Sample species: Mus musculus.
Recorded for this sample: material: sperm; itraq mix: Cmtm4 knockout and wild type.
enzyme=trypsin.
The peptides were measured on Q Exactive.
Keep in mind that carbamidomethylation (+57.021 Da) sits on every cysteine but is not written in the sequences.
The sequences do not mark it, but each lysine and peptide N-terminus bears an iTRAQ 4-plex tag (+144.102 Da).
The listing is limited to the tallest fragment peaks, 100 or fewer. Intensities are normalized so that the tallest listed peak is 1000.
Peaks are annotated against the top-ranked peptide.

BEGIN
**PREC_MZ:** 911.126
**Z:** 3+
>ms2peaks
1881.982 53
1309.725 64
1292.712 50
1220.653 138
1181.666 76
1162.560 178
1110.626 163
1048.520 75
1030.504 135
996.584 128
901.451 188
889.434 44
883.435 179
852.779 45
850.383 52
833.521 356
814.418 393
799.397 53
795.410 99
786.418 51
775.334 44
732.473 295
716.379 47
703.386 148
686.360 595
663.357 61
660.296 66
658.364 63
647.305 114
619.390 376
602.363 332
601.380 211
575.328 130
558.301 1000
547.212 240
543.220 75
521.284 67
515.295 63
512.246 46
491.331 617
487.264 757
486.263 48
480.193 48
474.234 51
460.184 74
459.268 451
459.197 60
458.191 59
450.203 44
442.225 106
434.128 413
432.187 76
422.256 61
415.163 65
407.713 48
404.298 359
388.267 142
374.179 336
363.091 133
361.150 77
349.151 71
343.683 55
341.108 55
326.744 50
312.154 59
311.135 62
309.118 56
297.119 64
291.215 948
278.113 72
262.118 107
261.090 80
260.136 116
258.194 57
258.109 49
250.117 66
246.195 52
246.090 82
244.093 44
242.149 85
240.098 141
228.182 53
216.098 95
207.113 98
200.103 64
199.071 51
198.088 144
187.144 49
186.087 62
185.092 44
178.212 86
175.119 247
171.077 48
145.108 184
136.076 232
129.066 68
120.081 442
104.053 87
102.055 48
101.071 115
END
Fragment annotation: {"y1": 291.215, "y2": 404.298, "y3": 491.331, "y4": 619.390, "y5": 732.473, "y6": 833.521, "y7": 996.584, "y8": 1110.626, "y9": 1181.666, "y10": 1309.725, "b1": 260.136, "b2": 374.179, "b3": 487.264, "b4": 558.301, "b5": 686.360, "b6": 814.418, "b7": 901.451, "b8": 1048.520, "b9": 1162.560, "y4-H2O": 601.380, "y4-NH3": 602.363, "b7-H2O": 883.435, "b8-H2O": 1030.504, "a3": 459.268, "a5": 658.364, "a6": 786.418, "AN internal": 186.087, "QS-H2O internal": 198.088, "AQ internal": 200.103, "QS internal": 216.098, "EQ-H2O internal": 240.098, "IQ internal": 242.149, "NM internal": 246.090, "NY-CO internal": 250.117, "EQ internal": 258.109, "ME internal": 261.090, "FN internal": 262.118, "NY internal": 278.113, "SFN internal": 349.151, "MEQA internal": 460.184, "SFNM internal": 480.193, "imm. Q": 101.071, "imm. E": 102.055, "imm. M": 104.053, "imm. F": 120.081, "imm. Y": 136.076, "intact tag": 145.108}
Rank 1: DNLAQQSFNMEQANYTIQSLK, probability 99%
Elemental formula: C112[13C]6H187N31[15N]2O39S; Monoisotopic mass: 2730.3527 Da; Protein: Charged multivesicular body protein 5 (Chmp5, Q9D7S9); Species: Mus musculus; Residues whose order the peaks leave open: M10-E11